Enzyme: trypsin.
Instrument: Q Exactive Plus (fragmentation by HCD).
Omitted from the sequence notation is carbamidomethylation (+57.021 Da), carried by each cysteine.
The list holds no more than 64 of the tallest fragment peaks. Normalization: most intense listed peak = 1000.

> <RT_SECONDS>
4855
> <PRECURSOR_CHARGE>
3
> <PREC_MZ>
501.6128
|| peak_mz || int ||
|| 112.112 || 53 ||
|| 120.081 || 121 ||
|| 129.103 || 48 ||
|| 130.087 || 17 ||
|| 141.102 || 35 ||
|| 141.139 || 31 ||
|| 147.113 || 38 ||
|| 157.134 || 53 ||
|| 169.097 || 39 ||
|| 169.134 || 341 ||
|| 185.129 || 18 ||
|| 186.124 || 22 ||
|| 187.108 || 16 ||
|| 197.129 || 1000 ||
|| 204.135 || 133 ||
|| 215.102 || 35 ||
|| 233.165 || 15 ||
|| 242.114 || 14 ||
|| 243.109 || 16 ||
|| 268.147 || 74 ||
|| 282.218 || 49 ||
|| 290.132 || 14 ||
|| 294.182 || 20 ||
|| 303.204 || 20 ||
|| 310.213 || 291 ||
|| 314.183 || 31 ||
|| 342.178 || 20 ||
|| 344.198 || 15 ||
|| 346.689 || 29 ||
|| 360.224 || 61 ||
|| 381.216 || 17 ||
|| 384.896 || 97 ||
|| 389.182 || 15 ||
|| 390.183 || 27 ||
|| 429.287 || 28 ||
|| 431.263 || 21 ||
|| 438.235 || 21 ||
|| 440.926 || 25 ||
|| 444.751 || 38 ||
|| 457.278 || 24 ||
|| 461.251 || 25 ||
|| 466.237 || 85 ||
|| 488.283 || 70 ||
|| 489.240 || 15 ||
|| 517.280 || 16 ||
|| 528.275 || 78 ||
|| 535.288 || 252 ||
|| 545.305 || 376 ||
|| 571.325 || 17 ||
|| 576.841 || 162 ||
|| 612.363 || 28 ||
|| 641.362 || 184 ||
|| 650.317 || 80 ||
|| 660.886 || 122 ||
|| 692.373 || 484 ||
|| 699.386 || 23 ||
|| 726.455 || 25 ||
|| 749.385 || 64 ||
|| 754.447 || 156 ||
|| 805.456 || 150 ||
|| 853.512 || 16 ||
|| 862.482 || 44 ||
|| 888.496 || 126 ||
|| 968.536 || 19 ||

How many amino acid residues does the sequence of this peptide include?
Length: 13 residues.

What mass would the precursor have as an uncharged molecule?
Taking the proton mass 1.00728 off the m/z and then multiplying by 3 gives 1501.817 Da.

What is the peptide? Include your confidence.
ERIELLVDPGSFK
Reliability: very high
Next best: none close

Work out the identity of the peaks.
y(1) (147.11); y(2) (294.18); y(3) (381.22); y(4) (438.24); y(5) (535.29); y(5)^2 (268.15); y(6) (650.32); y(7) (749.39); y(9)^2 (488.28); b(4) (528.28); b(5) (641.36); b(6) (754.45); b(7) (853.51); b(8) (968.54); y(1)-H2O (129.10); y(1)-NH3 (130.09); y(5)-H2O (517.28); a(6) (726.46); int. PGS (242.11); int. PGSF (389.18); Imm-F (120.08)

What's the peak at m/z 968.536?
What appears at m/z 968.536 is b(8), namely the first 8 residues (ERIELLVD), charge 1+.